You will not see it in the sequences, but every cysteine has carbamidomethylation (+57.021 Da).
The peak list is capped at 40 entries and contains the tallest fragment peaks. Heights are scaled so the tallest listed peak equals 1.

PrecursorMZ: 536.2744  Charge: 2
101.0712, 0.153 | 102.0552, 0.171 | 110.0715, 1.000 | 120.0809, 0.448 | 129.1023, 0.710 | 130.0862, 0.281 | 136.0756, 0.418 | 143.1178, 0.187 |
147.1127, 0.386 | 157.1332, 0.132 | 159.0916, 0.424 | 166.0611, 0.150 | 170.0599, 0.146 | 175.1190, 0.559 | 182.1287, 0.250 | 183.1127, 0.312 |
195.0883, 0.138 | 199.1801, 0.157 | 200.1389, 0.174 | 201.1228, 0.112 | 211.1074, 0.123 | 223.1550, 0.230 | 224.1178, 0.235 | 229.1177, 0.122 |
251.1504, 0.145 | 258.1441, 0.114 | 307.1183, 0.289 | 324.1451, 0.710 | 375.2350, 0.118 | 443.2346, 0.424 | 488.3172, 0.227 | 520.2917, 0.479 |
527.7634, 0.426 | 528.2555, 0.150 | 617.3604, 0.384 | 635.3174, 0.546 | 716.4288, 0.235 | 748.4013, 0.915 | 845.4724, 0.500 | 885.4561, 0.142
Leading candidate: WHIDTIMR
Confidence: 99%
Mods: none; Molecular formula: C48H74N14O12S; Error: +1.0 ppm; Explained intensity: 49%; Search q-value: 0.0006; Protein: AP-1 complex subunit gamma-1 (AP1G1, O43747); Taxon: Homo sapiens
Peak identities:
ion	m/z
imm H	110.0715
imm W	159.0916
y1	175.1190
int(ID-CO)	201.1228
int(HI-CO)	223.1550
int(ID)	229.1177
int(HI)	251.1504
b2	324.1451
y7++	443.2346
y4	520.2917
prec-NH3++	527.7634
y5	635.3174
y6	748.4013
y7	885.4561

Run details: This one is from Homo sapiens. Recorded for this sample: strain: VCaP; material: prostate cancer cell line. Proteins were digested with trypsin. MS2 spectra: HCD, acquired on Q Exactive Plus.